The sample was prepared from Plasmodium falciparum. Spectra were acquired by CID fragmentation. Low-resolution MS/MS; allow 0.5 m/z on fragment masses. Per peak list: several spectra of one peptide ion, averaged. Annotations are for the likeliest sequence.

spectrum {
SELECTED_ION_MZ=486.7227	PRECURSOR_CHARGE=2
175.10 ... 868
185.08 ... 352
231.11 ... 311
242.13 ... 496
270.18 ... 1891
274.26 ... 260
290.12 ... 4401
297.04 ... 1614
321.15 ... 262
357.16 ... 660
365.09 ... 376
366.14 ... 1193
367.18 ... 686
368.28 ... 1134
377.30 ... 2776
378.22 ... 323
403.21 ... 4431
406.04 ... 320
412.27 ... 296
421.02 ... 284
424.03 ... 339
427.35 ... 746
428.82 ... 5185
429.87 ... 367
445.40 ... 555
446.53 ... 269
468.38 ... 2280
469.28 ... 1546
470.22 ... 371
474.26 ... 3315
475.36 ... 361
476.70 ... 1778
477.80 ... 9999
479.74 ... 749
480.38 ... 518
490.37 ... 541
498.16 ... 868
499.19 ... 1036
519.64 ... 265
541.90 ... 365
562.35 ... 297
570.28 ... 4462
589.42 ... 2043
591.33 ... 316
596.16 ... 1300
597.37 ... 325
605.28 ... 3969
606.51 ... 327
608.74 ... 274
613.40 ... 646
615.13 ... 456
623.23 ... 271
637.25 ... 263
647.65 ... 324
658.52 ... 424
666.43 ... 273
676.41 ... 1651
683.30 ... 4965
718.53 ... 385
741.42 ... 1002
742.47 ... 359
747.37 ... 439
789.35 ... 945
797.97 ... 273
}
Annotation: 175.10 (y1); 290.12 (y2); 297.04 (b3); 366.14 (b4-H2O); 403.21 (y3); 474.26 (y4); 475.36 (y4 isotope); 477.80 (p-H2O^2+); 499.19 (b5); 570.28 (b6); 589.42 (y5); 676.41 (y6); 683.30 (b7); 747.37 (y7)
Shortlist:
#1 E(pyro)NASDALDR 99%
PTMs: cyclisation to pyroglutamate on E1 | Elemental formula: C38H61N13O17 | Matched intensity: 51% | Cleavages seen: 7 of 8 | Order not fixed by the main ion series: E1-N2